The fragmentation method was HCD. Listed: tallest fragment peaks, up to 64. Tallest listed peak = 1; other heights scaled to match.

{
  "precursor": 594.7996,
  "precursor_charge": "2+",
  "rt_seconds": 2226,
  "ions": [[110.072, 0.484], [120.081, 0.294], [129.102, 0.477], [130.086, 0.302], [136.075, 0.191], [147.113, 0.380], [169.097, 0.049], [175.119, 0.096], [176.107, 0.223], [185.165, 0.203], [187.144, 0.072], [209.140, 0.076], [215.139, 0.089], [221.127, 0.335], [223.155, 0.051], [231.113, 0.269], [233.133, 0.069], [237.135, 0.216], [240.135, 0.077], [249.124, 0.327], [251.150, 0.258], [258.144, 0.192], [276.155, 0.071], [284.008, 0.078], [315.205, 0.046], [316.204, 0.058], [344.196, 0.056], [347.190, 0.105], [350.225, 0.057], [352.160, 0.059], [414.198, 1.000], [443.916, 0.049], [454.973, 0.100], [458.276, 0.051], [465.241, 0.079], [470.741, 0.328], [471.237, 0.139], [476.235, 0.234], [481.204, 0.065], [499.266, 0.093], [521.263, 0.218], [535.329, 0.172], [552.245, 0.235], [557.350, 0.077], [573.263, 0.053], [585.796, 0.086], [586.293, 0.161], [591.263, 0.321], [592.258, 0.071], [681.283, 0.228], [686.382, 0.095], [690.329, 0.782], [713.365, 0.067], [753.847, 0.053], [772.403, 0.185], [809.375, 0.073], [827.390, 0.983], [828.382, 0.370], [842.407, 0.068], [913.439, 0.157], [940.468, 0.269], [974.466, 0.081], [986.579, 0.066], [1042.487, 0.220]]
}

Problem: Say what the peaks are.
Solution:
ion	m/z
y1+ +K	147.113
y2+ +E	276.155
y3+ +A	347.190
y4+ +E	476.235
y5+ +D	591.263
y6+ +V	690.329
y7+ +H	827.390
y7++	414.198
y8+ +I	940.468
y8++	470.741
y9++ +T	521.263
b2+ +FT	249.124
b4+ +IH	499.266
b6+ +VD	713.365
b7+ +E	842.407
b8+ +A	913.439
b9+ +E	1042.487
y1-H2O+	129.102
y1-NH3+	130.086
y2-H2O+	258.144
y7-H2O+	809.375
b2-H2O+	231.113
b3-H2O+	344.196
a2+	221.127
precursor-H2O++	585.796
precursor-NH3++	586.293
TI-CO internal	187.144
HV-CO internal	209.140
TI internal	215.139
IH-CO internal	223.155
HV internal	237.135
IH internal	251.150
HVD internal	352.160
HVDE internal	481.204
imm H	110.072
imm F	120.081

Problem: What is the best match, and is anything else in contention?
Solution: FTIHVDEAEK [0.99]

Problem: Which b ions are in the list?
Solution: b2, b4, b6, b7, b8 and b9.

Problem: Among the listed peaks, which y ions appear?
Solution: y1, y2, y3, y4, y5, y6, y7, y8 and y9.

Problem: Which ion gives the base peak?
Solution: The ion y7++ gives the peak at m/z 414.198; it corresponds to the last 7 residues (HVDEAEK), charge 2+.

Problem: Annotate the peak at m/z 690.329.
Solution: The ion y6+ gives the peak at m/z 690.329; it corresponds to the last 6 residues (VDEAEK), charge 1+.